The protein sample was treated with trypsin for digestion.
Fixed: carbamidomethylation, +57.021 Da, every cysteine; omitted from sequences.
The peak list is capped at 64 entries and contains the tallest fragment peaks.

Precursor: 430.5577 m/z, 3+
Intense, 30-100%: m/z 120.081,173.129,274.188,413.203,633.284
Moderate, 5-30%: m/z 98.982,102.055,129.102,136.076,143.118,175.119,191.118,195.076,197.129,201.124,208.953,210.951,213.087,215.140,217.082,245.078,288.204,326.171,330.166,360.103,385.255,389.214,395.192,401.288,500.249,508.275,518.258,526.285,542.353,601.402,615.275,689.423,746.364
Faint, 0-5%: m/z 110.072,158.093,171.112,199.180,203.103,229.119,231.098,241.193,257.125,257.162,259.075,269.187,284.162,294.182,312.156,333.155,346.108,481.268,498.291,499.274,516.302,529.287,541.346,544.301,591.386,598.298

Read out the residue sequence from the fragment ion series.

With m/z 430.5577 and charge 3+, the precursor has a neutral mass of 1288.651 Da.

In the y series, reading runs from the C-terminus and begins at water plus a proton (19.018):
y1 175.119: +156.101 = R
y2 274.188: +99.069 = V
y3 389.214: +115.026 = D
y4 518.258: +129.044 = E
y5 633.284: +115.026 = D
y6 746.364: +113.080 = L/I
The whole peptide (MH+) lies 543.29 above the last y ion, matching a gap, left open

From a start of one proton (1.007), the b ions read from the N-terminal end:
b2 201.124: +200.117 = possibly L/I + S, or T + V
b3 330.166: +129.042 = E
b5 544.301: +214.135 = possibly L/I + T

These steps get as far as [gap 200.117]E[gap 214.135]LDEDVR, leaving the gaps open. L = Leu or Ile.

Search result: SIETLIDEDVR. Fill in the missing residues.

200.117 = SI (calculated 200.116)
214.135 = TL (calculated 214.132)
Calculated mass 1288.651 Da; observed 1288.651 Da.

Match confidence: confident
Explained peaks:
| m/z | ion |
|---|---|
| 102.06 | imm(E) |
| 158.09 | y1-NH3 |
| 173.13 | a2 |
| 175.12 | y1 |
| 197.13 | TL-H2O internal |
| 201.12 | b2 |
| 203.10 | ET-CO internal |
| 213.09 | ET-H2O internal |
| 215.14 | TL internal |
| 217.08 | DE-CO internal |
| 229.12 | ID internal |
| 231.10 | ET internal |
| 245.08 | DE internal |
| 257.16 | y2-NH3 |
| 274.19 | y2 |
| 312.16 | b3-H2O |
| 330.17 | b3 |
| 360.10 | DED internal |
| 389.21 | y3 |
| 413.20 | b4-H2O |
| 500.25 | y4-H2O |
| 516.30 | a5 |
| 518.26 | y4 |
| 526.29 | b5-H2O |
| 544.30 | b5 |
| 615.28 | y5-H2O |
| 633.28 | y5 |
| 746.36 | y6 |